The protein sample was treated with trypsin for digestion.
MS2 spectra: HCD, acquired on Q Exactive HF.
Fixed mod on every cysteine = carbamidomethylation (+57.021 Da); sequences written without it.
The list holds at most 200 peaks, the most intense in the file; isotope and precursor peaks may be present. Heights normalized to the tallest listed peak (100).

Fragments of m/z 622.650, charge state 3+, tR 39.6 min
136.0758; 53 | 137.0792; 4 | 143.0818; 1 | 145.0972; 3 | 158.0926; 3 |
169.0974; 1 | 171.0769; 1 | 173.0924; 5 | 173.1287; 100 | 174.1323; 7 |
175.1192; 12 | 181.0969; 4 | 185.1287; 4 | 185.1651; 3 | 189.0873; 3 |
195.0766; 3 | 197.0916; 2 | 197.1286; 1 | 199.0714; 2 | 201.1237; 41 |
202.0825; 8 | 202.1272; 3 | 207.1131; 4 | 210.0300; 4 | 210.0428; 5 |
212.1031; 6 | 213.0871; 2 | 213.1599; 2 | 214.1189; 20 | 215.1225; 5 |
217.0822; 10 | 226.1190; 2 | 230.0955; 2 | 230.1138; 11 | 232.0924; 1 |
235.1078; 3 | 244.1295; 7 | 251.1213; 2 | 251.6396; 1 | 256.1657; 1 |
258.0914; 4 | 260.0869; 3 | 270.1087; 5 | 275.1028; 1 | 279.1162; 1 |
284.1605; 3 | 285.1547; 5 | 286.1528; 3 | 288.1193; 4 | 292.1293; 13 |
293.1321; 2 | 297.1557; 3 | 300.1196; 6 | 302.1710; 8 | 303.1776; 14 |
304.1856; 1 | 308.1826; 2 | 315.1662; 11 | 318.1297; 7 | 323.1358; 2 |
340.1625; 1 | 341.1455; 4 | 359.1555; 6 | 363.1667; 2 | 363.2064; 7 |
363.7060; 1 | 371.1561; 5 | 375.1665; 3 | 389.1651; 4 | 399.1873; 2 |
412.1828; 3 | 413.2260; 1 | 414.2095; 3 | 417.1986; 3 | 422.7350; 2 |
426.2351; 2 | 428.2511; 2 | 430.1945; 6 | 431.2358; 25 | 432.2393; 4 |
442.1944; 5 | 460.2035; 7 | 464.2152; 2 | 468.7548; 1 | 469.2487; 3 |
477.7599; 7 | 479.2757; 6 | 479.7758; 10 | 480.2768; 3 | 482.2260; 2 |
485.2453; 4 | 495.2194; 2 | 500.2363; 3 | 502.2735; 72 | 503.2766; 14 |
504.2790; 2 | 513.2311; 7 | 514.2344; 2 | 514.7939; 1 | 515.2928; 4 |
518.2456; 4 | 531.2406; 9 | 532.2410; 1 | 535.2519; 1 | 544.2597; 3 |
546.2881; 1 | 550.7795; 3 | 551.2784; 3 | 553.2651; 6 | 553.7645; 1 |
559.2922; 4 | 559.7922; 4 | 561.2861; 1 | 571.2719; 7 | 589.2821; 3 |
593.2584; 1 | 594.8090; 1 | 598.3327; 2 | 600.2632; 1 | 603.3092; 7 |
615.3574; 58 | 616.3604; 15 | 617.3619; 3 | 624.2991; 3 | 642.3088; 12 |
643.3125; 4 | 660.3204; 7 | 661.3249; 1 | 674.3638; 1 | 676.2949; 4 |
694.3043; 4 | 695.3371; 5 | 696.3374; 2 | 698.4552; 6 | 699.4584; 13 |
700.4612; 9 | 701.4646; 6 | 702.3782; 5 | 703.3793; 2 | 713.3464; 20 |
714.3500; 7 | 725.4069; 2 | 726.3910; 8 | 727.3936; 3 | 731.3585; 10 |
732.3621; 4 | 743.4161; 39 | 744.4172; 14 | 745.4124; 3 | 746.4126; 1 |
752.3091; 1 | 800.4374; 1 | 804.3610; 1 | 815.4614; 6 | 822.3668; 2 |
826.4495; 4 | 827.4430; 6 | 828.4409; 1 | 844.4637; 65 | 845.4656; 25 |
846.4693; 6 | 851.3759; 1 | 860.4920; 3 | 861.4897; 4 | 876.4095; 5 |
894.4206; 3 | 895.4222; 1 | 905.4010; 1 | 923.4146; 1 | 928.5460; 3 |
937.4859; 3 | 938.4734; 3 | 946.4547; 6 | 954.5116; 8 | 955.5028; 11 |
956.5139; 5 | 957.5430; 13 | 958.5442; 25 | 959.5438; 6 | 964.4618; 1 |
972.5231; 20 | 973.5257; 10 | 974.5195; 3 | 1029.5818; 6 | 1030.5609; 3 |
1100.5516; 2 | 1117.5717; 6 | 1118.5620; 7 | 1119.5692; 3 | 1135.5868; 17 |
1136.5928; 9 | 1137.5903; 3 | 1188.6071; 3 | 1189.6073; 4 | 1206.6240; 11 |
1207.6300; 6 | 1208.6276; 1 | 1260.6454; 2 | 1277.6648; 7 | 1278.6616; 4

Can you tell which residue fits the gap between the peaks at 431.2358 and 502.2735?
Gap: 71.0377 | Match: alanine (A) | Residue mass: 71.0371

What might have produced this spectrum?
SLTDTAAAYQTQLAQQR
Estimated confidence: 99%
Next best: nothing close

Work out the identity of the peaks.
136.0758	Imm-Y
137.0792	Imm-Y 13C
143.0818	int(AA)
145.0972	int(TA-CO)
158.0926	y1-NH3
173.0924	int(TA)
173.1287	a2
174.1323	a2 13C
175.1192	y1
185.1287	int(LA)
189.0873	int(TD-CO)
199.0714	int(TD-H2O)
201.1237	b2
202.1272	b2 13C
207.1131	int(AY-CO)
212.1031	int(QT-H2O)
214.1189	int(AAA)
215.1225	int(AAA) 13C
217.0822	int(TD)
226.1190	int(TAA-H2O)
230.1138	int(QT)
235.1078	int(AY)
244.1295	int(TAA)
251.6396	y4(2+)
270.1087	int(DTA-H2O)
284.1605	b3-H2O
286.1528	y2-NH3
288.1193	int(DTA)
292.1293	int(YQ)
293.1321	int(YQ) 13C
300.1196	int(TDT-H2O)
302.1710	b3
303.1776	y2
308.1826	y5(2+)
318.1297	int(TDT)
359.1555	int(DTAA)
363.1667	int(AYQ)
389.1651	int(TDTA)
399.1873	b4-H2O
413.2260	y3-H2O
414.2095	y3-NH3
417.1986	b4
422.7350	y7(2+)
431.2358	y3
432.2393	y3 13C
464.2152	int(AYQT)
477.7599	y8-H2O(2+)
485.2453	y4-NH3
500.2363	b5-H2O
502.2735	y4
503.2766	y4 13C
504.2790	y4 13C2
518.2456	b5
559.2922	y9-H2O(2+)
559.7922	y9-H2O(2+) 13C
561.2861	a6
571.2719	b6-H2O
589.2821	b6
594.8090	y10-H2O(2+)
598.3327	y5-NH3
615.3574	y5
616.3604	y5 13C
617.3619	y5 13C2
642.3088	b7-H2O
643.3125	b7-H2O 13C
660.3204	b7
661.3249	b7 13C
713.3464	b8-H2O
714.3500	b8-H2O 13C
726.3910	y6-NH3
727.3936	y6-NH3 13C
731.3585	b8
732.3621	b8 13C
743.4161	y6
744.4172	y6 13C
826.4495	y7-H2O
827.4430	y7-NH3
828.4409	y7-NH3 13C
844.4637	y7
845.4656	y7 13C
846.4693	y7 13C2
876.4095	b9-H2O
894.4206	b9
895.4222	b9 13C
954.5116	y8-H2O
955.5028	y8-NH3
956.5139	y8-NH3 13C
972.5231	y8
973.5257	y8 13C
1117.5717	y9-H2O
1118.5620	y9-NH3
1119.5692	y9-NH3 13C
1135.5868	y9
1136.5928	y9 13C
1137.5903	y9 13C2
1188.6071	y10-H2O
1189.6073	y10-NH3
1206.6240	y10
1207.6300	y10 13C
1208.6276	y10 13C2
1260.6454	y11-NH3
1277.6648	y11
1278.6616	y11 13C
Further peaks fit a co-eluting peptide: SNILLVGPTGSGK (2+), giving b2 202.0825, b3 315.1662, b4 428.2511, y6 546.2881, y7 603.3092, y8 702.3782, y9 815.4614, y10 928.5460